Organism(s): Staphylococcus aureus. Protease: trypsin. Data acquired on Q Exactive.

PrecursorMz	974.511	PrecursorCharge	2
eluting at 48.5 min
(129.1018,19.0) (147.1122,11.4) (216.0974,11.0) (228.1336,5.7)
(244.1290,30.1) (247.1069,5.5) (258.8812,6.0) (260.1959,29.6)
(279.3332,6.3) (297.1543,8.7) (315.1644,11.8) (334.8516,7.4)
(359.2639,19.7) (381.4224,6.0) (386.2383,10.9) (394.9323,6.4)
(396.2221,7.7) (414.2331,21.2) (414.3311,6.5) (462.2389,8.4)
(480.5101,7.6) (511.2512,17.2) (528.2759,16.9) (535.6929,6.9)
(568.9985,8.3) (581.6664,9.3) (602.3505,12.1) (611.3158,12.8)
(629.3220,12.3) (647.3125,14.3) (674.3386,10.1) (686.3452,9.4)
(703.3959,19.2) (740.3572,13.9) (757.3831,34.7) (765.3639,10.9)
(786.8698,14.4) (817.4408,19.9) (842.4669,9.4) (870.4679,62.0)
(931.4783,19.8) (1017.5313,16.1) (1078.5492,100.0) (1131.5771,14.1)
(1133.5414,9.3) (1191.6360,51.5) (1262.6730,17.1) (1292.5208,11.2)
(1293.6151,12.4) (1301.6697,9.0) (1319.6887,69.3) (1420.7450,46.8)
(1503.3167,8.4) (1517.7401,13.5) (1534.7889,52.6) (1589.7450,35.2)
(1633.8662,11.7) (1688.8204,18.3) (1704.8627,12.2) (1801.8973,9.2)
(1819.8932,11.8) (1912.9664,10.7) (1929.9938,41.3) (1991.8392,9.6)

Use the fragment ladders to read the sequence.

Neutral precursor mass: 1947.007 Da, from m/z 974.511 at charge 2+.

y series | from C-terminus | start H2O + H+ (19.018):
y1 147.1122: +128.0944 = K
y2 260.1959: +113.0837 = L/I
y3 359.2639: +99.0680 = V
y5 602.3505: +243.0866 = a gap that could be D + Q, or E + N, or G + W
y6 703.3959: +101.0454 = T
y7 817.4408: +114.0449 = N
y8 931.4783: +114.0375 = N
y9 1078.5492: +147.0709 = F
y10 1191.6360: +113.0868 = L/I
y11 1262.6730: +71.0370 = A
y12 1319.6887: +57.0157 = G
y13 1420.7450: +101.0563 = T
y14 1534.7889: +114.0439 = N
y15 1633.8662: +99.0773 = V
Delta mass, final y ion to intact peptide (MH+): 314.15 = a gap that could be Q + W

b ladder from the N-terminus, baseline proton = 1.007:
b2 244.1290: +243.1217 = a gap that could be D + K, or R + S
b3 315.1644: +71.0354 = A
b4 414.2331: +99.0687 = V
b5 528.2759: +114.0428 = N
b6 629.3220: +101.0461 = T
b7 686.3452: +57.0232 = G
b8 757.3831: +71.0379 = A
b9 870.4679: +113.0848 = L/I
b10 1017.5313: +147.0634 = F
b11 1131.5771: +114.0458 = N
b? 1589.7450: +458.1679 = a stretch that the mass alone does not identify
b? 1688.8204: +99.0754 = V
b? 1801.8973: +113.0769 = L/I
From the last b ion up to MH+ less water: 128.11 = K

Putting the steps together: {243.1217}AVNTGALFNNT{243.0866}VLK. This is not a full sequence. L stands for leucine or isoleucine, which have the same mass.

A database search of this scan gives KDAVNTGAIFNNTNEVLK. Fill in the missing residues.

243.1217 Da is KD, whose residues add up to 243.122.
243.0866 Da is NE, whose residues add up to 243.086.
Total: 1947.006 Da calculated, 1947.007 Da from the precursor.

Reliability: secure
Fragment assignments: y(9) at 1078.5492; y(12) at 1319.6887; b(9) at 870.4679; y(14) at 1534.7889; y(10) at 1191.6360; y(13) at 1420.7450; b(15) at 1589.7450; b(8) at 757.3831; b(2) at 244.1290; y(2) at 260.1959; b(4) at 414.2331; y(7) at 817.4408; y(8) at 931.4783; y(3) at 359.2639; y(6) at 703.3959; y(1)-H2O at 129.1018; b(16) at 1688.8204; b(5)-NH3 at 511.2512; y(11) at 1262.6730; b(5) at 528.2759; b(10) at 1017.5313; b(15)-NH3++ at 786.8698; b(11) at 1131.5771; b(8)-NH3 at 740.3572; y(14)-NH3 at 1517.7401; b(6)-H2O at 611.3158; b(6) at 629.3220; y(16) at 1704.8627; y(5) at 602.3505; y(17) at 1819.8932; b(3) at 315.1644; y(15) at 1633.8662; y(1) at 147.1122; int. NT at 216.0974; a(4) at 386.2383; b(7) at 686.3452; a(9) at 842.4669; b(17) at 1801.8973; y(12)-H2O at 1301.6697; b(3)-H2O at 297.1543; b(4)-H2O at 396.2221